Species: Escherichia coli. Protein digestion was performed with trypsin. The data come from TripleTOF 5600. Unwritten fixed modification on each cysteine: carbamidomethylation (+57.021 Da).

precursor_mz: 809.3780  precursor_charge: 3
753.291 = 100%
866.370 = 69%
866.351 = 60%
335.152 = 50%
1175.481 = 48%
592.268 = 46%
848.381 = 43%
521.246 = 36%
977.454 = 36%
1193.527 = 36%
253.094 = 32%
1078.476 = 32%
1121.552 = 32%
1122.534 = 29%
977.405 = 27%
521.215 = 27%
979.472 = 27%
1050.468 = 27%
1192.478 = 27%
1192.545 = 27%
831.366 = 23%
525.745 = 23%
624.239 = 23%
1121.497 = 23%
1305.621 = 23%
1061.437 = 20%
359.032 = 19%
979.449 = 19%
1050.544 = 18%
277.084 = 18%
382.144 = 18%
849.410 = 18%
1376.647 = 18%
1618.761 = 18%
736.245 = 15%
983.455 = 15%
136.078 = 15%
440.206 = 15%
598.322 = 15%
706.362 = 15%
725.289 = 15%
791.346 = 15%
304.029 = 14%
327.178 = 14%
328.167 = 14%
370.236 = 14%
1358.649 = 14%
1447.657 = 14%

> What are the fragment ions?
* 335.152 = y2 +CR
* 592.268 = y4 +AW
* 848.381 = y6 +QQ
* 1078.476 = y8 +TE
* 1305.621 = y10 +LN
* 1376.647 = y11 +A
* 1447.657 = y12 +A
* 253.094 = b2 +DH
* 624.239 = b6
* 753.291 = b7 +E
* 866.370 = b8 +I
* 979.449 = b9 +L
* 1050.468 = b10 +A
* 525.745 = b10^2+
* 831.366 = y6-NH3
* 1061.437 = y8-NH3
* 1175.481 = y9-NH3
* 1358.649 = y11-H2O
* 736.245 = b7-NH3
* 725.289 = a7

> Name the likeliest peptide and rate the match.
DHEAGNEILAALNTEQQAWCR (0.99)

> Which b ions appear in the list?
b2, b6, b7, b8, b9 and b10.

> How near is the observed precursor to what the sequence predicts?
m/z (calc) = 809.3766; error = +1.7 ppm.

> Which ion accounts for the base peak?
m/z 753.291 is assigned as b7, that is, the first 7 residues (DHEAGNE), charge 1+.

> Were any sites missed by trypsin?
There are none.